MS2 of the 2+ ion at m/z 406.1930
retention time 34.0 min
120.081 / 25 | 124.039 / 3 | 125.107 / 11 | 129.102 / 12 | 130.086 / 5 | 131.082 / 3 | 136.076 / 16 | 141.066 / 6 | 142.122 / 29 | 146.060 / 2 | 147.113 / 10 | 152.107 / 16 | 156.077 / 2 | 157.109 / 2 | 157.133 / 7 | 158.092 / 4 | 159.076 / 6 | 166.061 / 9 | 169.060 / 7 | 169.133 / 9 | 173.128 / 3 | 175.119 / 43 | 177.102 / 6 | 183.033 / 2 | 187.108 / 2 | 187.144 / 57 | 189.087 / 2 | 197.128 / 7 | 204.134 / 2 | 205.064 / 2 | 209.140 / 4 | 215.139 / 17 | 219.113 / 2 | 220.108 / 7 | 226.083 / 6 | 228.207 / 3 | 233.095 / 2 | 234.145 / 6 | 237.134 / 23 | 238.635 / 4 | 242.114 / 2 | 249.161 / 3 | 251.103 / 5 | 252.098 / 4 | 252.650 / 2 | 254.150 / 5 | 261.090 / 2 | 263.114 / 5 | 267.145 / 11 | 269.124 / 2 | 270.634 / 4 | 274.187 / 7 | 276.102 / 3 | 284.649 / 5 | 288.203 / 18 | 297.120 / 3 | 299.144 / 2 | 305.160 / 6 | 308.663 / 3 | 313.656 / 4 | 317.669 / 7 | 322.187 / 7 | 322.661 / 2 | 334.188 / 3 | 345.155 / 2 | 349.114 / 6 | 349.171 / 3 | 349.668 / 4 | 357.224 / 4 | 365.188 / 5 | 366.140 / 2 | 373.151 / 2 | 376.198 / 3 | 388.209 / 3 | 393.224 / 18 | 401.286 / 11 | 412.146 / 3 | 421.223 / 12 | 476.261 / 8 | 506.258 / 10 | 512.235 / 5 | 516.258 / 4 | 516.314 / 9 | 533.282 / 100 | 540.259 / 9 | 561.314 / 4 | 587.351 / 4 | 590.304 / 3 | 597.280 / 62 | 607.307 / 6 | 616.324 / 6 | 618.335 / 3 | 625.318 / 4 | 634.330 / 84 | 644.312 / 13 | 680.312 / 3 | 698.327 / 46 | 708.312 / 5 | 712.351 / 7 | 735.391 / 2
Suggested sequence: EGGFM[+15.9949]VR
Probability correct: 0.90
Calculated monoisotopic mass: 810.3694 Da
Cleavages seen: 5 of 6
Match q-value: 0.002
Stretches of unproven order: E1-G2
Peak identities:
175.119: y1
274.187: y2
421.223: y3
284.649: y4^2
625.318: y5
157.109: y1-18
158.092: y1-17
357.224: y3-64
252.650: y4-64^2
561.314: y5-64
618.335: y6-64
169.060: b2-18
226.083: b3-18
373.151: b4-18
159.076: a2
120.081: imm F

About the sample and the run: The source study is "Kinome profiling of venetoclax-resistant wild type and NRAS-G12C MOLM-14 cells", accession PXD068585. Organism of origin: Homo sapiens. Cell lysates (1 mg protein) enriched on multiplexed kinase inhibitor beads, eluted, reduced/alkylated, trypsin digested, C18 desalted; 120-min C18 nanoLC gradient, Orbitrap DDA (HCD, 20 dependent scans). Sample details: strain: MOLM-14; material: cells; genotype: NRAS G12C; extract: multiplexed kinase inhibitor bead enrichment. The digestion used trypsin. Fragment spectra were generated by HCD and measured on Q Exactive HF.